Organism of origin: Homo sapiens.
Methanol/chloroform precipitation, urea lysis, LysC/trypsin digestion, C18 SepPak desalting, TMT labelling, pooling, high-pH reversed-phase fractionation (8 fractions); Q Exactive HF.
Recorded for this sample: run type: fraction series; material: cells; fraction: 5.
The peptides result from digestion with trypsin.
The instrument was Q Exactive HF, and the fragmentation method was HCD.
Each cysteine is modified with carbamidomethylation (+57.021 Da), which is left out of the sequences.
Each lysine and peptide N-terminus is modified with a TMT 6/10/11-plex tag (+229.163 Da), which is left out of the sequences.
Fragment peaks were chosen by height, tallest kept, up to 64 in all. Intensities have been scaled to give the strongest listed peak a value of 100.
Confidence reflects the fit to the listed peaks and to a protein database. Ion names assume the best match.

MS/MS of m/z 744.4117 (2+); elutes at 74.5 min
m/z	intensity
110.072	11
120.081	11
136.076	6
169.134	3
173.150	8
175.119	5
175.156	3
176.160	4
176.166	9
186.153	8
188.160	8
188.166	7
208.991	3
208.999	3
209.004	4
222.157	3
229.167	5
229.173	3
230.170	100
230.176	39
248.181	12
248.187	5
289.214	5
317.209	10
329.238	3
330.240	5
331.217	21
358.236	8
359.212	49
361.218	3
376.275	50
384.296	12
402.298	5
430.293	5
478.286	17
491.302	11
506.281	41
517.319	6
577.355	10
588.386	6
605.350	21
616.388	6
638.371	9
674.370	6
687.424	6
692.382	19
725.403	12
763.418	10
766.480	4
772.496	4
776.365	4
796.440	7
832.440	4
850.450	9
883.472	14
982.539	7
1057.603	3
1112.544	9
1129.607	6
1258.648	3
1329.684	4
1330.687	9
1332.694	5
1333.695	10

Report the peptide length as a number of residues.
9 residues in total.

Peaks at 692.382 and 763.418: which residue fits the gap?
The two peaks differ by 71.036; this matches alanine (A), residue mass 71.037.

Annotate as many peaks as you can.
m/z 376.275: y1
m/z 491.302: y2
m/z 638.371: y3
m/z 725.403: y4
m/z 796.440: y5
m/z 883.472: y6
m/z 982.539: y7
m/z 1129.607: y8
m/z 359.212: b1
m/z 506.281: b2
m/z 605.350: b3
m/z 692.382: b4
m/z 763.418: b5
m/z 850.450: b6
m/z 1112.544: b8
m/z 674.370: b4-H2O
m/z 832.440: b6-H2O
m/z 331.217: a1
m/z 478.286: a2
m/z 577.355: a3
m/z 120.081: imm(F)
m/z 230.170: tag ion

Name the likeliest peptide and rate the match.
EFVSASFDK
Est. probability: 99%

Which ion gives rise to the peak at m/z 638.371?
The m/z 638.371 peak is y3, meaning the last 3 residues (FDK), charge 1+.

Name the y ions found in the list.
y1, y2, y3, y4, y5, y6, y7 and y8.

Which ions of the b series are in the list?
b1, b2, b3, b4, b5, b6 and b8.

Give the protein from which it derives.
DDB1- and CUL4-associated factor 13 (DCAF13, Q9NV06), residues 296 to 304.